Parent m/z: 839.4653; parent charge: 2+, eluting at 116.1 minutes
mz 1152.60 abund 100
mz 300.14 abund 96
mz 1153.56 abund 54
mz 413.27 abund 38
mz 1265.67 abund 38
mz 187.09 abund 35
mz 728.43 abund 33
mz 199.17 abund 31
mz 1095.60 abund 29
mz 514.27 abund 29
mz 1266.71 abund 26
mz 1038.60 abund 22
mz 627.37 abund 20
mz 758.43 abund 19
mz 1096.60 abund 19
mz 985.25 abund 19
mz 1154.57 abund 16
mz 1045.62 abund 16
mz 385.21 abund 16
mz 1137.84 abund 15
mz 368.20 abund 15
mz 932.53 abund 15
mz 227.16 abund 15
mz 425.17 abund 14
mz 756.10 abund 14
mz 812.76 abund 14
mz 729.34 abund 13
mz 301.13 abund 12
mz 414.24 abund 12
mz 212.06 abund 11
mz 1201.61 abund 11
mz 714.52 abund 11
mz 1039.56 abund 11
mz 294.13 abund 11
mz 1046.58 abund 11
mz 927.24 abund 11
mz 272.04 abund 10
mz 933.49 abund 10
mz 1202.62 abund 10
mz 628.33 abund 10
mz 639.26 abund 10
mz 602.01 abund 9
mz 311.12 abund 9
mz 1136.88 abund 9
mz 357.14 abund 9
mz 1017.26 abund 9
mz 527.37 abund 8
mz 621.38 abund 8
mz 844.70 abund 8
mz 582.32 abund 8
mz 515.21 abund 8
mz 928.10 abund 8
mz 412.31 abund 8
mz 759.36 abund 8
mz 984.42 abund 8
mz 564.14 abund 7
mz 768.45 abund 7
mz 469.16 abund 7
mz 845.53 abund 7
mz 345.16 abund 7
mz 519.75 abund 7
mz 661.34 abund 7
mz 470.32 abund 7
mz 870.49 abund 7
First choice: GEIIIGGPNVTLGYFK
P(correct): 99%
Alternatives: none found
Modified residues: none
Elemental formula: C79H124N18O22
Calculated monoisotopic mass: 1676.9138 Da
Error: +1.4 ppm
Explained intensity: 59%
Bond coverage: 10 of 15
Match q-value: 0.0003
Protein: AMP-dependent synthetase/ligase domain-containing protein (LOC101244443, A0A3Q7ITB3)
Protein's organism: Solanum lycopersicum
Measured neutral mass: 1676.916 Da
Fragment annotation:
mz,ion
294.13,y2+
514.27,y4+
627.37,y5+
728.43,y6+
1038.60,y9+
519.75,y9++
1095.60,y10+
1152.60,y11+
1265.67,y12+
187.09,b2+
300.14,b3+
413.27,b4+
932.53,b10-H2O+
272.04,a3+
385.21,a4+
414.24,b4+ M+1
515.21,y4+ M+1
628.33,y5+ M+1
729.34,y6+ M+1
1039.56,y9+ M+1
1096.60,y10+ M+1
1153.56,y11+ M+1
1266.71,y12+ M+1

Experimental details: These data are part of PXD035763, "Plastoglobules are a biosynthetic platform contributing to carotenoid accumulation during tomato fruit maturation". The sample is from Solanum lycopersicum. Conditions of this sample: strain: Micro-Tom; material: fruit plastoglobules. Digestion was done with trypsin. MS used: Orbitrap Exploris 480. Fragment tolerance: 0.5 m/z.